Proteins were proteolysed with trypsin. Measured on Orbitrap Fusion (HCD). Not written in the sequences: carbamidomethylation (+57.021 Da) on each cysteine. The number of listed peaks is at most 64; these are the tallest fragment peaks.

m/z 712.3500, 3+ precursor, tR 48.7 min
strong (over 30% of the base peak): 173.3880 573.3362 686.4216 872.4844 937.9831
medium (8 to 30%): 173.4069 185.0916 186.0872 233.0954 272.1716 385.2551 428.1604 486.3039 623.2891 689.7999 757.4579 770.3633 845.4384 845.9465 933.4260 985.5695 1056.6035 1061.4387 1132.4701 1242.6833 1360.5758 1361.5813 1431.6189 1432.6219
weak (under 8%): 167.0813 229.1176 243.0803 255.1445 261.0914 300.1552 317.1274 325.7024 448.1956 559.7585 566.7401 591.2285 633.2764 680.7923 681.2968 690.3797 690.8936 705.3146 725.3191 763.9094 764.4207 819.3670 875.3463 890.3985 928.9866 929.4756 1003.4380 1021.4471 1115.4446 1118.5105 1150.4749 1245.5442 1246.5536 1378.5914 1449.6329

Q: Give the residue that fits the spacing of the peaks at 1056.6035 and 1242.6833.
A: Gap of 186.0798 observed, consistent with residue mass 186.0793 for tryptophan (W).

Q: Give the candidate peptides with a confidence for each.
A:
1) EMGQYFHWALN[+0.9840]ALSTLPR - confident

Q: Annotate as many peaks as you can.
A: y2 272.1716 | y3 385.2551 | y4 486.3039 | y5 573.3362 | y6 686.4216 | y7 757.4579 | y8 872.4844 | y9 985.5695 | y10 1056.6035 | y11 1242.6833 | y12^2+ 690.3797 | y13^2+ 763.9094 | y14^2+ 845.4384 | y16^2+ 937.9831 | b2 261.0914 | b9 1150.4749 | b11 1378.5914 | b11^2+ 689.7999 | b12 1449.6329 | b12^2+ 725.3191 | y2-NH3 255.1445 | y16-H2O^2+ 928.9866 | y16-NH3^2+ 929.4756 | b2-H2O 243.0803 | b4-H2O 428.1604 | b5-H2O 591.2285 | b7-H2O 875.3463 | b8-H2O 1061.4387 | b9-H2O 1132.4701 | b9-H2O^2+ 566.7401 | b10-H2O 1245.5442 | b11-H2O 1360.5758 | b11-H2O^2+ 680.7923 | b12-H2O 1431.6189 | a2 233.0954 | internal GQ 186.0872 | internal LN[+0.9840] 229.1176 | internal ALN[+0.9840] 300.1552 | internal MGQ 317.1274 | internal YFH 448.1956 | y14^2+ iso1 845.9465 | b10-H2O iso1 1246.5536 | b11-H2O iso1 1361.5813 | b12-H2O iso1 1432.6219

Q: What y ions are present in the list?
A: y2, y3, y4, y5, y6, y7, y8, y9, y10, y11, y12, y13, y14 and y16.

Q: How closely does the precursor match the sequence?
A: Expected m/z 712.3508; deviation -1.1 ppm.